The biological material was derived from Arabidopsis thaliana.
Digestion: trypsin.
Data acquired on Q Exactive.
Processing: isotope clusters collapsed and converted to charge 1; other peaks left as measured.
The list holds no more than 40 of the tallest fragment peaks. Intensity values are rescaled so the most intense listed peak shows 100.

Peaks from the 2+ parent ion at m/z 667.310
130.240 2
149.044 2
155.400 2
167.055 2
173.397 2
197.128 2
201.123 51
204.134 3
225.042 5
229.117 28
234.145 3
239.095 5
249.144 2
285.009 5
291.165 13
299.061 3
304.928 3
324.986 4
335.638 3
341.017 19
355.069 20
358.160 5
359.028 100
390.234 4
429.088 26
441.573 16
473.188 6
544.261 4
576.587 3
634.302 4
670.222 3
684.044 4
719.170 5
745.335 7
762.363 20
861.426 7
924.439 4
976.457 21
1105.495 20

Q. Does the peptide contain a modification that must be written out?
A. None.

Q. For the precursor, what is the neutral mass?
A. Using (m/z − 1.00728) × 2, the mass is 1332.605 Da.

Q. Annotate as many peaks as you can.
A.
ion	m/z
y2	204.134
y3	291.165
y4	390.234
y6	634.302
y7	762.363
y8	861.426
y9	976.457
y10	1105.495
b2	229.117
b3	358.160
b4	473.188
y7-NH3	745.335
a2	201.123

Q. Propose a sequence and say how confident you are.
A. DLEDVQDEVSGK (firm)

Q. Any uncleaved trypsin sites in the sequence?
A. Zero missed sites.

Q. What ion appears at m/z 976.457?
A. The annotation at m/z 976.457 is y9, which stands for the last 9 residues (DVQDEVSGK), charge 1+.